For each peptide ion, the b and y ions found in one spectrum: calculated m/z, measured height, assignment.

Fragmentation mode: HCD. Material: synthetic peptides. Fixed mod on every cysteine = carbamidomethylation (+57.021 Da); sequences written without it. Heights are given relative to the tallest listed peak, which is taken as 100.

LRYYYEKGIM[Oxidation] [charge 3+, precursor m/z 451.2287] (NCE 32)
166.05	43	y1
270.19	38	b2
279.14	6	y2
297.15	3	y5^2+
336.16	5	y3
433.26	50	b3
464.25	24	y4
537.27	18	b8^2+
593.30	30	y5
593.82	6	b9^2+
596.32	100	b4
619.80	3	y9^2+
756.36	12	y6
759.38	21	b5
888.43	14	b6
1016.52	3	b7
1073.54	4	b8

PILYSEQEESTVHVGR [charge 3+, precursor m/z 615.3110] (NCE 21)
211.14	25	b2
324.23	17	b3
468.27	8	y4
679.32	25	y12^2+
760.85	42	y13^2+
817.39	100	y14^2+
873.94	8	y15^2+

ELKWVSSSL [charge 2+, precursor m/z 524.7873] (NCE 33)
132.10	76	y1
219.13	100	y2
243.13	7	b2
306.17	8	y3
371.23	6	b3
393.20	5	y4
557.31	16	b4
656.38	16	b5
678.35	8	y6
743.41	8	b6
806.44	29	y7
830.44	8	b7
917.47	6	b8
919.52	2	y8

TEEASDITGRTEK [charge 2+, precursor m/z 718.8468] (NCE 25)
147.11	21	y1
231.10	64	b2
276.16	8	y2
360.14	45	b3
377.20	8	y3
431.18	30	b4
503.76	5	y9^2+
518.21	7	b5
533.30	3	y4
539.28	31	y10^2+
590.33	30	y5
603.80	100	y11^2+
633.24	33	b6
645.79	6	b12^2+
668.32	12	y12^2+
691.37	60	y6
746.32	13	b7
804.46	47	y7
847.37	6	b8
919.48	29	y8
1006.52	62	y9
1060.49	12	b10
1077.55	42	y10
1161.54	8	b11
1206.60	36	y11
1290.58	24	b12